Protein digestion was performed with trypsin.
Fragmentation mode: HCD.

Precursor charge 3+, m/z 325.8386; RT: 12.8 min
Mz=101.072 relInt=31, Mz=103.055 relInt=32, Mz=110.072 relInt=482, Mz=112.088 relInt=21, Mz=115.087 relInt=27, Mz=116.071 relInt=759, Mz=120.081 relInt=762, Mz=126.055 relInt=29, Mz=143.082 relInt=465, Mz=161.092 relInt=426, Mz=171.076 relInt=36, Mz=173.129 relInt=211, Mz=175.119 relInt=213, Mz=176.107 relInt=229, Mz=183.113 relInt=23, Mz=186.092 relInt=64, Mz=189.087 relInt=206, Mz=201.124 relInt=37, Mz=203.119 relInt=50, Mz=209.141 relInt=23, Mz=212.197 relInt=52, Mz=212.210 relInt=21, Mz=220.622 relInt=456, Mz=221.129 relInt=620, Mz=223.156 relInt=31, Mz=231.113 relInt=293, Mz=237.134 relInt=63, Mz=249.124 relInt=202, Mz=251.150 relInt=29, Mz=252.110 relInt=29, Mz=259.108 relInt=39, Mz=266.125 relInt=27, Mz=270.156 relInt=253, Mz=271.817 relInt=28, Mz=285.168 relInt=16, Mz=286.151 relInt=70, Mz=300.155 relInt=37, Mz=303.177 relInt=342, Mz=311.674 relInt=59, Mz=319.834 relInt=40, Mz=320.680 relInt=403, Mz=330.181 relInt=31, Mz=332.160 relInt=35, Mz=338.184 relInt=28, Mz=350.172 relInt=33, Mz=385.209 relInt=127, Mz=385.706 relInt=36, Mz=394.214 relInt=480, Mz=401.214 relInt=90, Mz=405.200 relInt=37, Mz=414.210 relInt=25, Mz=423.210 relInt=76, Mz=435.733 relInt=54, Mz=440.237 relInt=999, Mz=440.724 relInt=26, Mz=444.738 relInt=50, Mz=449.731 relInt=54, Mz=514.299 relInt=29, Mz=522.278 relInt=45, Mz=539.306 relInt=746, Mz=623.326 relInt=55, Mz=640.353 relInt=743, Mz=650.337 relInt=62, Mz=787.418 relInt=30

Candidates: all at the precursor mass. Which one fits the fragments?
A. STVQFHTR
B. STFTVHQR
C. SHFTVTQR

Option B: STFTVHQR.

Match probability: 99%
Assignments:
440.237,y(3)
120.081,Imm-F
539.306,y(4)
640.353,y(5)
221.129,internal TF-CO
110.072,Imm-H
394.214,y(6)++
220.622,y(3)++
161.092,a(2)
320.680,y(5)++
303.177,y(2)
231.113,internal TF-H2O
270.156,y(4)++
175.119,y(1)
173.129,internal TV-CO
189.087,b(2)
249.124,internal TF
385.209,y(6)-H2O++
423.210,y(3)-NH3
286.151,y(2)-NH3
237.134,internal VH
311.674,y(5)-H2O++
623.326,y(5)-NH3
435.733,y(7)-H2O++
444.738,y(7)++
522.278,y(4)-NH3
319.834,parent-H2O+++
201.124,internal TV
171.076,b(2)-H2O
332.160,internal TFT-H2O
350.172,internal TFT
101.072,Imm-Q
787.418,y(6)
338.184,internal TVH
266.125,internal HQ
183.113,internal TV-H2O
209.141,internal VH-CO
112.088,Imm-R-NH3
285.168,y(2)-H2O